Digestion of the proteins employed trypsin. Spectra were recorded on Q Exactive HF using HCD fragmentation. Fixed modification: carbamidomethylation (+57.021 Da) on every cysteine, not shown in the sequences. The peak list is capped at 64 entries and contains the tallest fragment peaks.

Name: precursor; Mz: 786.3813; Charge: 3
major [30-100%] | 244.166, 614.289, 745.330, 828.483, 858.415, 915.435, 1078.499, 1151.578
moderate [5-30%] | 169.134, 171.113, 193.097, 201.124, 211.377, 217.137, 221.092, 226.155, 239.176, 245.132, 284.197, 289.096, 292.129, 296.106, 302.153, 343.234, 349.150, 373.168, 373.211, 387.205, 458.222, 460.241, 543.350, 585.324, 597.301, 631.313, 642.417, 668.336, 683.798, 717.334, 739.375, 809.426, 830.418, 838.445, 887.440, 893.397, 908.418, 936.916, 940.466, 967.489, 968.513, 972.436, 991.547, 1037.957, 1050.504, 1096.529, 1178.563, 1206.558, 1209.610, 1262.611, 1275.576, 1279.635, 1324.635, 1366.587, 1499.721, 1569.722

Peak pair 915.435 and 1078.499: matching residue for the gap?
gap=163.064; residue=tyrosine (Y); residue mass=163.063

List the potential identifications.
#1 REEAQMLGYQCYGEVSLVPK | almost certain, 99%

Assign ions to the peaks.
244.166 [y2] | 915.435 [b8] | 745.330 [b6] | 858.415 [b7] | 614.289 [b5] | 828.483 [y8] | 1078.499 [b9] | 1151.578 [y10] | 991.547 [y9] | 1206.558 [b10] | 343.234 [y3] | 543.350 [y5] | 193.097 [int(GY-CO)] | 1050.504 [a9] | 217.137 [int(ML-CO)] | 226.155 [y2-H2O] | 717.334 [a6] | 1279.635 [y11] | 830.418 [a7] | 683.798 [b11 2+] | 642.417 [y6] | 1366.587 [b11] | 221.092 [int(GY)] | 1262.611 [y11-NH3] | 631.313 [y11-H2O 2+] | 292.129 [int(YQ)] | 458.222 [b8 2+] | 1499.721 [y13] | 887.440 [a8] | 245.132 [int(ML)] | 373.168 [b6 2+] | 1178.563 [a10] | 349.150 [int(GYQ)] | 201.124 [int(SL)] | 289.096 [int(QC)] | 302.153 [int(MLG)]
Probable second peptide in the scan: VALMASSEGGMDIEEVAAHSPEK (3+), giving 171.113 [b2] | 284.197 [b3] | 373.211 [y3] | 460.241 [y4] | 597.301 [y5] | 668.336 [y6] | 739.375 [y7] | 838.445 [y8] | 967.489 [y9] | 1096.529 [y10] | 1209.610 [y11] | 1324.635 [y12] | 1569.722 [y15]